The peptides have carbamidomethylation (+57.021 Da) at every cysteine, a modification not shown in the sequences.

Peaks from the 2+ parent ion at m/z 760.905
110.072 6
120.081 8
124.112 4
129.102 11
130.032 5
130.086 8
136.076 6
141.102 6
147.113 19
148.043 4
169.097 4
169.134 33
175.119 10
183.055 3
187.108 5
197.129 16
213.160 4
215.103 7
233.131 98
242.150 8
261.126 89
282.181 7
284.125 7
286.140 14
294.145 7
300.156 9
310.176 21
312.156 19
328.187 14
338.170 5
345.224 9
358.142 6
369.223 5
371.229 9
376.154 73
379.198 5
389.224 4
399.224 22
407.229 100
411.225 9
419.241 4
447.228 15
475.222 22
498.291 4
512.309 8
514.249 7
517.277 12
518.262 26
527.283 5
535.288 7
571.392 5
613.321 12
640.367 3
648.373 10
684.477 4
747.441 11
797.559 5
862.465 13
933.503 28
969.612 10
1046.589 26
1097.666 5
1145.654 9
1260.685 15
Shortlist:
1. M[Oxidation]LDVLADVLQPYK (prob. 99%)
Modifications: oxidation on M1
Elemental formula: C69H113N15O21S
Intensity explained: 78%
Bonds covered: 11 of 12
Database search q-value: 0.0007
Neutral mass: 1519.795 Da
Residues whose order the peaks leave open: M1-L2
Fragment annotation:
| m/z | ion |
|---|---|
| 129.10 | y1-H2O |
| 130.09 | y1-NH3 |
| 136.08 | immonium Y |
| 147.11 | y1 |
| 187.11 | int. DV-CO |
| 197.13 | b2-CH4SO |
| 213.16 | int. VL |
| 215.10 | int. DV |
| 233.13 | a2 |
| 242.15 | int. LQ |
| 261.13 | b2 |
| 286.14 | int. ADV |
| 300.16 | int. LAD |
| 310.18 | y2 |
| 312.16 | b3-CH4SO |
| 328.19 | int. LDV |
| 358.14 | b3-H2O |
| 376.15 | b3 |
| 399.22 | int. DVLA |
| 407.23 | y3 |
| 411.23 | b4-CH4SO |
| 447.23 | a4 |
| 475.22 | b4 |
| 517.28 | y4-H2O |
| 518.26 | y4-NH3 |
| 535.29 | y4 |
| 648.37 | y5 |
| 747.44 | y6 |
| 862.47 | y7 |
| 933.50 | y8 |
| 1046.59 | y9 |
| 1145.65 | y10 |
| 1260.69 | y11 |

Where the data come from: Species listed for the study: Spodoptera frugiperda and Trichoplusia ni. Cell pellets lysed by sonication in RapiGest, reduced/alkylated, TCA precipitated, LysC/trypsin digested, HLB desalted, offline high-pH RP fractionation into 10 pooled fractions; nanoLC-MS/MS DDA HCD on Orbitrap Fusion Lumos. Sample conditions: strain: Sf21; material: cells; extract: tryptic peptides, high pH reversed-phase prefractionated; method: MaxQuant Andromeda peak list, HCD FTMS. Proteolysis: trypsin. Fragments with a clear isotope pattern were recalculated as singly charged ions.